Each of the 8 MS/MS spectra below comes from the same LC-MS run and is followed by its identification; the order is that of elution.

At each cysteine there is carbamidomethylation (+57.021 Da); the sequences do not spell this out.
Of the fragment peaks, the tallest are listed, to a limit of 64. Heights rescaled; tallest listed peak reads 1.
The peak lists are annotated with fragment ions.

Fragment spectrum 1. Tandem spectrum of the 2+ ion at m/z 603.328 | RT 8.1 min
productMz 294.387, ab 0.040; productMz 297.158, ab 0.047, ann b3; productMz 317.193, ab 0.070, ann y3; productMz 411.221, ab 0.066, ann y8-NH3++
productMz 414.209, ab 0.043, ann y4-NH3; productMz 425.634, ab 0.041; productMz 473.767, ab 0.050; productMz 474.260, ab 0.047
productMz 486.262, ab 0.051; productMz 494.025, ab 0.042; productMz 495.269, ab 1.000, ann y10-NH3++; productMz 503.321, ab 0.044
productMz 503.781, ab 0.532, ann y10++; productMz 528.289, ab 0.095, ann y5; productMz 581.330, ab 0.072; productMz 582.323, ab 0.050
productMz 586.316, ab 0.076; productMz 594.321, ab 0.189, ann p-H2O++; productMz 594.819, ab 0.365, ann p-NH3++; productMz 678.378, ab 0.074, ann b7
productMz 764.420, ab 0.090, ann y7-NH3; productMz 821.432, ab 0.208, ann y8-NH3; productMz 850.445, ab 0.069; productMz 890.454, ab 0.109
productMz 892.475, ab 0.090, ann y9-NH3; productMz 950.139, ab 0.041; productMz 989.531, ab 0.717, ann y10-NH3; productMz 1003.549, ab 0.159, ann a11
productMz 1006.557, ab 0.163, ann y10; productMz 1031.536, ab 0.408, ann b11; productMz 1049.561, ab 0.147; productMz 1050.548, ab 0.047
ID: AQPAGPRPNAAR, probability 90%

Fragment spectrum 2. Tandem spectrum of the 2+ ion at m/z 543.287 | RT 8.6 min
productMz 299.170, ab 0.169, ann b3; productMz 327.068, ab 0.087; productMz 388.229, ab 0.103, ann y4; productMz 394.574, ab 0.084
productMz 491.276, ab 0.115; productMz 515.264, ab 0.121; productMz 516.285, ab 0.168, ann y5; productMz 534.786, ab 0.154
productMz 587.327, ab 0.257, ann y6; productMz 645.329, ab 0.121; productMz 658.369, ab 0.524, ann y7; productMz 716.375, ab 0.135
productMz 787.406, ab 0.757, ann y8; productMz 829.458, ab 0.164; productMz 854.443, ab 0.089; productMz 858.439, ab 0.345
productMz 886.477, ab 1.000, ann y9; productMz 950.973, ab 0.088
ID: AQVEAAQAAAR, probability 99%

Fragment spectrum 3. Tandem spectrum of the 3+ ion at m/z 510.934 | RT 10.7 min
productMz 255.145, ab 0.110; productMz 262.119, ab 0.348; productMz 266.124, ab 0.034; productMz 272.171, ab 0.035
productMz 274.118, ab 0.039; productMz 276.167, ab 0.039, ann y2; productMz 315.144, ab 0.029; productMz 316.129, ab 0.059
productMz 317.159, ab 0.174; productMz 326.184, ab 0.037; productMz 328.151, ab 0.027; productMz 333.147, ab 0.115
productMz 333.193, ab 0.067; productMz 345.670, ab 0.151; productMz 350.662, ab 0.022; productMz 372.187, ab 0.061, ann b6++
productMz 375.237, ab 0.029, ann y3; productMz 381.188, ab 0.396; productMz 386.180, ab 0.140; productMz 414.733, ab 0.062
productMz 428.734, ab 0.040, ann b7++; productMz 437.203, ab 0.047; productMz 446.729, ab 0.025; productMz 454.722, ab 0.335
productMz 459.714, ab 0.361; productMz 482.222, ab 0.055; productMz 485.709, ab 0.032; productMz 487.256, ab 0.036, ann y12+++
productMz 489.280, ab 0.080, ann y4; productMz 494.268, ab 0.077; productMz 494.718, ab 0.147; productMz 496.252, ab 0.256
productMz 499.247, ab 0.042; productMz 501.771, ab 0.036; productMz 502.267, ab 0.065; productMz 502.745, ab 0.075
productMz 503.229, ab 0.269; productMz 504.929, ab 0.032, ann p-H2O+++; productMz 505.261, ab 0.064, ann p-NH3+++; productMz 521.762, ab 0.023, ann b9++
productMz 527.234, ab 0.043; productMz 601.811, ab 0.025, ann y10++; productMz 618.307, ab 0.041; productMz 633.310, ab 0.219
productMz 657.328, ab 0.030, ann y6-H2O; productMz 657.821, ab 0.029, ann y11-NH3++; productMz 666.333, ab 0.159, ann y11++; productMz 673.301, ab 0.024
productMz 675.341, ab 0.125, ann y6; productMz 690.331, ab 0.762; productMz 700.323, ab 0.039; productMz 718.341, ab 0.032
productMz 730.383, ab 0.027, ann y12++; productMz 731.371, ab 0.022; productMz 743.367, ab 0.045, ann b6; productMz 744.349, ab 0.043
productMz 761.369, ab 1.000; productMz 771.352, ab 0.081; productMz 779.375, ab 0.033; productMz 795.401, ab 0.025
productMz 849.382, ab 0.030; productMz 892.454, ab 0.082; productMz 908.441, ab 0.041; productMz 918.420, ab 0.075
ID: AKEREELGENVTR, probability 90%
Apparently also in the isolation window: NFAGHYSAR, charge 2, m/z 511.74; its peaks: 262.12: b2, 496.25: y4, 527.23: b5, 633.31: y5, 690.33: y6, 761.37: y7, 908.44: y8

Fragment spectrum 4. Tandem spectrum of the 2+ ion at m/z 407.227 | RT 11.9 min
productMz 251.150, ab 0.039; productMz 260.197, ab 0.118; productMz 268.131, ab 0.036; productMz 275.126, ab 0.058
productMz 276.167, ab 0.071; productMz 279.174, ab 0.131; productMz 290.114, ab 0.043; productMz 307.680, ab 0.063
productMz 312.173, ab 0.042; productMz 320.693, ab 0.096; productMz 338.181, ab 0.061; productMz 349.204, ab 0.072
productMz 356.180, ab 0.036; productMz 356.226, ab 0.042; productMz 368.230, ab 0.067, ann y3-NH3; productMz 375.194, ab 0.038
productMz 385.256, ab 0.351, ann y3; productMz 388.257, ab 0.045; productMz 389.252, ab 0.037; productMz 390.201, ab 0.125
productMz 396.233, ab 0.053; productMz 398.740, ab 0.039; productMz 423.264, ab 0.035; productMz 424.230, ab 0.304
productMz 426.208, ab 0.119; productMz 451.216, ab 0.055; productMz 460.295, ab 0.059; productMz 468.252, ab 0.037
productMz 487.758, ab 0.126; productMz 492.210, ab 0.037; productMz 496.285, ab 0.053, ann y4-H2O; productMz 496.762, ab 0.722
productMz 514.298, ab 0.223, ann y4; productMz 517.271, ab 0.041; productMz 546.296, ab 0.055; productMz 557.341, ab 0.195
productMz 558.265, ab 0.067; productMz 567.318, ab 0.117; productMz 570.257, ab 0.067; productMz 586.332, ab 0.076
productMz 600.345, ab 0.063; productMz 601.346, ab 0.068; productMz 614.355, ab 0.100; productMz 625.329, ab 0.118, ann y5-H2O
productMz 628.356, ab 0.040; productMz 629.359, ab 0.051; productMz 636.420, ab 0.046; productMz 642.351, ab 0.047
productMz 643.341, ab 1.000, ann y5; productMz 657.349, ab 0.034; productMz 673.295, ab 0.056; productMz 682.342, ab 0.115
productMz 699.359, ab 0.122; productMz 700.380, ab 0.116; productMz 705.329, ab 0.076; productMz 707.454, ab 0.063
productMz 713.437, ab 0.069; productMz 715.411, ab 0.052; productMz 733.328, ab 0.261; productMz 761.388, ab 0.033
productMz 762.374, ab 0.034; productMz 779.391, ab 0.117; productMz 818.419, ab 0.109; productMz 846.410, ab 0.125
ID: AVEEPLR, probability 95%
Apparently also in the isolation window: EVGRPDGSYIK, charge 3, m/z 407.55; its peaks: 260.20: y2, 423.26: y3, 567.32: y5, 682.34: y6, 779.39: y7

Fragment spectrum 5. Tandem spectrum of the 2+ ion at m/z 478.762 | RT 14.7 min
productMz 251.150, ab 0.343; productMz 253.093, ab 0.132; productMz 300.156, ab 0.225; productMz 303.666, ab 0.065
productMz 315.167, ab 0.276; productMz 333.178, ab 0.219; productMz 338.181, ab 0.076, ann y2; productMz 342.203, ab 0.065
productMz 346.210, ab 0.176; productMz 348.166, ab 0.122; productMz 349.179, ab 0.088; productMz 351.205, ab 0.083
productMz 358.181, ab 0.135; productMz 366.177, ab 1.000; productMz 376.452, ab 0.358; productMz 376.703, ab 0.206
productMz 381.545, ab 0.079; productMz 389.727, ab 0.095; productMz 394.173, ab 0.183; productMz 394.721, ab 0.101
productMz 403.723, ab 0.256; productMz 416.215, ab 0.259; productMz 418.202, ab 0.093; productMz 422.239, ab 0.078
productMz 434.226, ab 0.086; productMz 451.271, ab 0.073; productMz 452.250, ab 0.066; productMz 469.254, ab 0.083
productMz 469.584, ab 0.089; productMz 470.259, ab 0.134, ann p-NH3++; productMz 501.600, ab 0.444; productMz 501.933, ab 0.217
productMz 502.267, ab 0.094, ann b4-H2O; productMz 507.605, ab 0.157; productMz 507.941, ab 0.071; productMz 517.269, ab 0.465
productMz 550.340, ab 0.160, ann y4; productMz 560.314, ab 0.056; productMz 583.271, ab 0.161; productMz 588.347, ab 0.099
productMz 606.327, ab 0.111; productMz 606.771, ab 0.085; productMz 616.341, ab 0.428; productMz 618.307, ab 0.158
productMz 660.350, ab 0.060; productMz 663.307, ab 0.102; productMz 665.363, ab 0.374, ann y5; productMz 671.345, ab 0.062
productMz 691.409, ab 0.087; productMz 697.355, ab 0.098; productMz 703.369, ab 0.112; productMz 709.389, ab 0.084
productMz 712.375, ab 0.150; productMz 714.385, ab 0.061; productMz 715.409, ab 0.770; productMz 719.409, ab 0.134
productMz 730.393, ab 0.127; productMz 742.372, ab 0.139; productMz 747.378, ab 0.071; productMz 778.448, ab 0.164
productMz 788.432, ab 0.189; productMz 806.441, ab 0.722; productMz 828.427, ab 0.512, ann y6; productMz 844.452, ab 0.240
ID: KYDLVYR, probability 90%

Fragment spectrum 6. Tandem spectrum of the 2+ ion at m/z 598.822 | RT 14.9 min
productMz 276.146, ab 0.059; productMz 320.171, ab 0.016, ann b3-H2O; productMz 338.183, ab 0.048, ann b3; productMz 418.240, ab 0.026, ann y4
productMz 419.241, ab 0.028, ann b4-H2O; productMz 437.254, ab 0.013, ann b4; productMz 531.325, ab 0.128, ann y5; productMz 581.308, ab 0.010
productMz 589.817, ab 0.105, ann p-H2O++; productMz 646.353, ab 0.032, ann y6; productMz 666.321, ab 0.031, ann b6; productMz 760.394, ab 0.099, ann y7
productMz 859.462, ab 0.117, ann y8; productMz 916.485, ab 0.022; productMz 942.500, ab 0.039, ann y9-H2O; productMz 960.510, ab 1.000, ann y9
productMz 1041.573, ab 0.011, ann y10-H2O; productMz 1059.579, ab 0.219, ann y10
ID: HVTVNDLSVGR, probability 99%

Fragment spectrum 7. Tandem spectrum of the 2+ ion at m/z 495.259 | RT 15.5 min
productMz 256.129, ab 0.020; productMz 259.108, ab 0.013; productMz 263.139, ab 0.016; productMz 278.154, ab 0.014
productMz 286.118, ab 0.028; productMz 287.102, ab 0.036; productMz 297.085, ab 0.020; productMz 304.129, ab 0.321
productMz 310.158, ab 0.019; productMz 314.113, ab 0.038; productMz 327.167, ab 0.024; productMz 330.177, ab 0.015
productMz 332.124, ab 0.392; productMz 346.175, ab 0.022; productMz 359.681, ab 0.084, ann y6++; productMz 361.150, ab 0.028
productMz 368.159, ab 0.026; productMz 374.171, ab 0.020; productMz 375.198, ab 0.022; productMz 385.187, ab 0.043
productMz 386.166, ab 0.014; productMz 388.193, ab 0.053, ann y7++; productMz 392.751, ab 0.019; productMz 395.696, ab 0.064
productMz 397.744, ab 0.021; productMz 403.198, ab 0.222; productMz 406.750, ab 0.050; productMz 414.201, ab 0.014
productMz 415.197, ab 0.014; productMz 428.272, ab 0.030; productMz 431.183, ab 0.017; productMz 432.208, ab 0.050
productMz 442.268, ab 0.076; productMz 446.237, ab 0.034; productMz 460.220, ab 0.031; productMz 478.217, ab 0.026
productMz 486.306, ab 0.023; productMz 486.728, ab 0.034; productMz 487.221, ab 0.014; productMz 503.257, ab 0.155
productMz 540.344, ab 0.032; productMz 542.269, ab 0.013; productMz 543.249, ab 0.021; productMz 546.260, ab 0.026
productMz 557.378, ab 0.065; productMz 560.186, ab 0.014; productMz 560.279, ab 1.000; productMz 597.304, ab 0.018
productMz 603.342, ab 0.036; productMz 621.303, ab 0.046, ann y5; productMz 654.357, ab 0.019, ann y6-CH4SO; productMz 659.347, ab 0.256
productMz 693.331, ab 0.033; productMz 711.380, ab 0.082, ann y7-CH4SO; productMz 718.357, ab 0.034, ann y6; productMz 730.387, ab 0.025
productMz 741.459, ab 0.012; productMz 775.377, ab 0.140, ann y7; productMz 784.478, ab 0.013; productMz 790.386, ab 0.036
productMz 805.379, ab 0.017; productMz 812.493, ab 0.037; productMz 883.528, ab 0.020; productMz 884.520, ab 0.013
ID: TLGPGEM[Oxidation]LR, probability 90%

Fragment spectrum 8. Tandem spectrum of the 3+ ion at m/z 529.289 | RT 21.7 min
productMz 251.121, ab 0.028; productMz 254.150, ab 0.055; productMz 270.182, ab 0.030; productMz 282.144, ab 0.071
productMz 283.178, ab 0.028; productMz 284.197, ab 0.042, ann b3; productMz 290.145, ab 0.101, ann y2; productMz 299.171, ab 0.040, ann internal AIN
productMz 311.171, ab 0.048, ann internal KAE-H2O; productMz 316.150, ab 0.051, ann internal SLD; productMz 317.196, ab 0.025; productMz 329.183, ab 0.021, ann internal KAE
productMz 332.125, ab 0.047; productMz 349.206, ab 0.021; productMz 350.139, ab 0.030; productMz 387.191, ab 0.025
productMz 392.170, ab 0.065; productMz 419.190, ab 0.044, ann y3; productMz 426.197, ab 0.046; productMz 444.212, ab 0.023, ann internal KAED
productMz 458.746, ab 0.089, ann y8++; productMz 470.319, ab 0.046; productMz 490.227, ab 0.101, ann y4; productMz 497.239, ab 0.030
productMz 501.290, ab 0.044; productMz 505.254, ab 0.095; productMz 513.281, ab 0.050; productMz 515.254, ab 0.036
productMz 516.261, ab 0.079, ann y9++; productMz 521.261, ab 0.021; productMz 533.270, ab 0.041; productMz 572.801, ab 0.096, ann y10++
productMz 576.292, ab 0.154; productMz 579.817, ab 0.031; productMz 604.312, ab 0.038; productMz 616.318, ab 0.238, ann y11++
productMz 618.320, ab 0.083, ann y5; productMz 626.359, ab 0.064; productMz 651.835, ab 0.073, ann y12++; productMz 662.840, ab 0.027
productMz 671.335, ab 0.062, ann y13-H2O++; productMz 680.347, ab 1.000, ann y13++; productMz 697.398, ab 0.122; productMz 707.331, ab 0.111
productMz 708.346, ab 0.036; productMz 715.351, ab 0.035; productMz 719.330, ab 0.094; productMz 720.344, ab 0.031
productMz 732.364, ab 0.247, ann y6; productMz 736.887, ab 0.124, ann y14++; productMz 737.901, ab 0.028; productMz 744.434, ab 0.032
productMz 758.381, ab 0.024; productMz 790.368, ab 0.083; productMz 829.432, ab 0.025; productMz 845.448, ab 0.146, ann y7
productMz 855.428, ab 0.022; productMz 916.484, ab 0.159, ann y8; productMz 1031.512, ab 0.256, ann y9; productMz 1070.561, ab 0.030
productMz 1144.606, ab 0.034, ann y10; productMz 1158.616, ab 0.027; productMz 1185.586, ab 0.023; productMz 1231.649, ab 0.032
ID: LIGASLDAINKAEDR, probability 99%

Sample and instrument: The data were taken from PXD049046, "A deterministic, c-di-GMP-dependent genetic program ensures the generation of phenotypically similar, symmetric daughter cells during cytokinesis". The sample material stems from Myxococcus xanthus. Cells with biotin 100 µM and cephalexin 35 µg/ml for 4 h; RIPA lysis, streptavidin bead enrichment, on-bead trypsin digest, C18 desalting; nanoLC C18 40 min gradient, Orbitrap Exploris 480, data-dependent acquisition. Sample conditions: material: cells; treatment: biotin 100 µM and cephalexin 35 µg/ml; time: 4 h; medium: 1% CTT liquid medium; extract: streptavidin enrichment of biotinylated proteins, on-bead tryptic digest. Proteins were cut into peptides with trypsin. Precursors were fragmented using HCD; instrument: Orbitrap Exploris 480.